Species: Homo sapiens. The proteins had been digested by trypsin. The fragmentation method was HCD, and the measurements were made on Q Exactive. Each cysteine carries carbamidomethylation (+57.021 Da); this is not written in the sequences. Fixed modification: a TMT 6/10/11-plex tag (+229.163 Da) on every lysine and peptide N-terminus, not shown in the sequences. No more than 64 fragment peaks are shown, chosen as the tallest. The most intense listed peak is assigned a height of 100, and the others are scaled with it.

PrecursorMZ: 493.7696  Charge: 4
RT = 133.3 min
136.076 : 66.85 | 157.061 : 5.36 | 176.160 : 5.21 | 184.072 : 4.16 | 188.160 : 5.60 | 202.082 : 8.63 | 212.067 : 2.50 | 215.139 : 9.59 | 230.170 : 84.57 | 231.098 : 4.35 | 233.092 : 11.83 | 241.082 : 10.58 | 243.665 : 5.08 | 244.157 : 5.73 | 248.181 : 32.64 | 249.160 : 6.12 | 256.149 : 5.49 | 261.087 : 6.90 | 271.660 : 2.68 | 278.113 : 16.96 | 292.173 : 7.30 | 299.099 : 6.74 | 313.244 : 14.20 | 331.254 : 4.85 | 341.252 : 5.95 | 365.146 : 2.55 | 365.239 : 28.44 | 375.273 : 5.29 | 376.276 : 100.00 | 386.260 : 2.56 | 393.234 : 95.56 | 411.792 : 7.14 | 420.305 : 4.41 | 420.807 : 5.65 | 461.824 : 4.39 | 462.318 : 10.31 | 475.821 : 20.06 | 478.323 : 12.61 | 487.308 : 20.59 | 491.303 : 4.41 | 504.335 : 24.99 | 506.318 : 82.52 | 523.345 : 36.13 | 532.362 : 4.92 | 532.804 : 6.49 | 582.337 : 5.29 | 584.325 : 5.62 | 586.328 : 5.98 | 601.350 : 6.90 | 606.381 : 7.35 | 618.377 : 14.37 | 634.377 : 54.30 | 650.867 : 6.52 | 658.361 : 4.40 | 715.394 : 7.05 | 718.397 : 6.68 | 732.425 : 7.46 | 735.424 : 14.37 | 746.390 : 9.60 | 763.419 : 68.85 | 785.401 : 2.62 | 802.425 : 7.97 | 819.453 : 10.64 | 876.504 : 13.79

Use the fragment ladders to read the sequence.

In neutral form, the 4+ precursor at m/z 493.7696 has a mass of 1971.049 Da.

y ions, from the C-terminus, starting at water plus a proton (19.018):
y1 376.276: +357.258 = K(+229.16)
y2 504.335: +128.059 = Q
y3 618.377: +114.042 = N
y4 732.425: +114.048 = N
y5 819.453: +87.028 = S
Between the last y ion and the whole peptide (MH+): 1152.60 = a gap, left open

The b ions, taken from the N-terminus, build up from a proton (1.007):
b1 393.234: +392.227 = Y with the terminal +229.16
b2 506.318: +113.084 = L/I
b3 634.377: +128.059 = Q
b4 763.419: +129.042 = E
b5 876.504: +113.085 = L/I

Given the precursor mass, the b ion at 876.504 and the y ion at 819.453 break bonds that are 277.11 apart: a gap (could be N + Y, in either order)

Together the steps give YLQEL(277.11 Da)SNNQK, with each open stretch written as its mass. Read L as L or I.

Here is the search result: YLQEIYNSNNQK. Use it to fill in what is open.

YN weighs 277.106, for the gap of 277.11.
Calculated mass 1971.047 Da; observed 1971.049 Da.

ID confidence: 99%
Ions assigned: 136.076 [imm Y], 184.072 [internal-NS-H2O], 202.082 [internal-NS], 230.170 [cleaved tag], 244.157 [y2-NH3^2+], 278.113 [internal-YN], 365.146 [internal-YNS], 365.239 [a1], 376.276 [y1], 393.234 [b1], 478.323 [a2], 487.308 [y2-NH3], 504.335 [y2], 506.318 [b2], 601.350 [y3-NH3], 606.381 [a3], 618.377 [y3], 634.377 [b3], 715.394 [y4-NH3], 732.425 [y4], 735.424 [a4], 746.390 [b4-NH3], 763.419 [b4], 802.425 [y5-NH3], 819.453 [y5], 876.504 [b5]